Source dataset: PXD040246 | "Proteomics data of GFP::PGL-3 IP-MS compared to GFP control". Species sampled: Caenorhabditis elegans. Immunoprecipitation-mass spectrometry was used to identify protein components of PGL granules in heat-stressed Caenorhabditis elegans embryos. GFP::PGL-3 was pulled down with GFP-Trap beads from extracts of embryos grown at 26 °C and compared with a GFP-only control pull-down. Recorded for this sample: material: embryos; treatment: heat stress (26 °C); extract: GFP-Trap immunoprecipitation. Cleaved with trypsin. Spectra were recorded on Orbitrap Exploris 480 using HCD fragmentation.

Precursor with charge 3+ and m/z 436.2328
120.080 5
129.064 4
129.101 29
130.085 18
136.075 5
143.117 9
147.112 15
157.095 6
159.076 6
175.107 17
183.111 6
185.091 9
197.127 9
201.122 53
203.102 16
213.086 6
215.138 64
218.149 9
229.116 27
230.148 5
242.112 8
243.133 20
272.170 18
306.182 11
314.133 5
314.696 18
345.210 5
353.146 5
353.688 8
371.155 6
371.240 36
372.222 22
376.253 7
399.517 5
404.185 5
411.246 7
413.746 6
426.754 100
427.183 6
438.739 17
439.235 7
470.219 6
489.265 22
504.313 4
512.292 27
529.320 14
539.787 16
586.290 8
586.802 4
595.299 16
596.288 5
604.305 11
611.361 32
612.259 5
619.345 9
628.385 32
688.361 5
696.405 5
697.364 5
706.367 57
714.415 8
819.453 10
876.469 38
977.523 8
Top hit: VETTGISDQTKK
Posterior probability: 0.99
Modified residues: none
Calculated mass: 1305.6776 Da
Precursor error: -0.8 ppm
Matched intensity: 38%
Bonds covered: 10 of 11
Residues the ladder does not order: T10-K11
Interpreted peaks: 706.37 is y6+; 201.12 is a2+; 876.47 is y8+; 129.10 is y1-H2O+; 229.12 is b2+; 489.27 is y9++; 130.09 is y1-NH3+; 438.74 is y8++; 539.79 is y10++; 595.30 is y11-H2O++; 147.11 is y1+; 604.31 is y11++; 819.45 is y7+; 619.35 is y5+; 977.52 is y9+; 353.69 is y6++; 376.25 is y3+; 470.22 is b5-H2O+; 504.31 is y4+